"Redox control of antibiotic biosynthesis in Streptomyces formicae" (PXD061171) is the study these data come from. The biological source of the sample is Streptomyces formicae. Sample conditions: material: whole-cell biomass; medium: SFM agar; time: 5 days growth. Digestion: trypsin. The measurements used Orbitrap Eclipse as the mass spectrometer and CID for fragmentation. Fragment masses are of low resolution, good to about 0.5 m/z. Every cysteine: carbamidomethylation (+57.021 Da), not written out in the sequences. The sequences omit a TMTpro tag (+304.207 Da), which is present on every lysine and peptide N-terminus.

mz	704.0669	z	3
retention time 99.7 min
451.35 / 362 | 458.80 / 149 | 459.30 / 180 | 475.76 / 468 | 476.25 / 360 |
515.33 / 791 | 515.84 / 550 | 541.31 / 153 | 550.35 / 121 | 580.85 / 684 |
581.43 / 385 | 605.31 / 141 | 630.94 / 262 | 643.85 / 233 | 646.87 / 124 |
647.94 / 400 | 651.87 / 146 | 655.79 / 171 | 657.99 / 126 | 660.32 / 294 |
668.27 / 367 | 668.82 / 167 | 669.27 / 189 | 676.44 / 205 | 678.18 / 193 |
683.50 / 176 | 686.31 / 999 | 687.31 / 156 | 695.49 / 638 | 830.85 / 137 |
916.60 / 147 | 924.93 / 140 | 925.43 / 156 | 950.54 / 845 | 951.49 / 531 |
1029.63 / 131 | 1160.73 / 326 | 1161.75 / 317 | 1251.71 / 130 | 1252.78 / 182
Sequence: VLGWVGLMPSADEK 0.99
Elemental formula: C84[13C]14H158N18[15N]4O26S; Intensity explained: 45%; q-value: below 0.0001; Protein: Signal peptidase I (KY5_5782, A0A291QG76); Organism: Streptomyces formicae; Neutral mass: 2109.179 Da; Order not shown by the fragments: V1-V5, P9-A11, D12-E13
Peak identities:
451.35 / 362 = y1 | 458.80 / 149 = b6++ | 459.30 / 180 = ? | 475.76 / 468 = y6++ | 476.25 / 360 = ? |
515.33 / 791 = b7++ | 515.84 / 550 = ? | 541.31 / 153 = y7++ | 550.35 / 121 = ? | 580.85 / 684 = b8++ |
581.43 / 385 = ? | 605.31 / 141 = ? | 630.94 / 262 = ? | 643.85 / 233 = ? | 646.87 / 124 = ? |
647.94 / 400 = ? | 651.87 / 146 = ? | 655.79 / 171 = ? | 657.99 / 126 = ? | 660.32 / 294 = ? |
668.27 / 367 = ? | 668.82 / 167 = ? | 669.27 / 189 = ? | 676.44 / 205 = ? | 678.18 / 193 = ? |
683.50 / 176 = ? | 686.31 / 999 = ? | 687.31 / 156 = ? | 695.49 / 638 = y3 | 830.85 / 137 = b13++ |
916.60 / 147 = b6 | 924.93 / 140 = ? | 925.43 / 156 = ? | 950.54 / 845 = y6 | 951.49 / 531 = y6 isotope |
1029.63 / 131 = b7 | 1160.73 / 326 = b8 | 1161.75 / 317 = ? | 1251.71 / 130 = y9 | 1252.78 / 182 = ?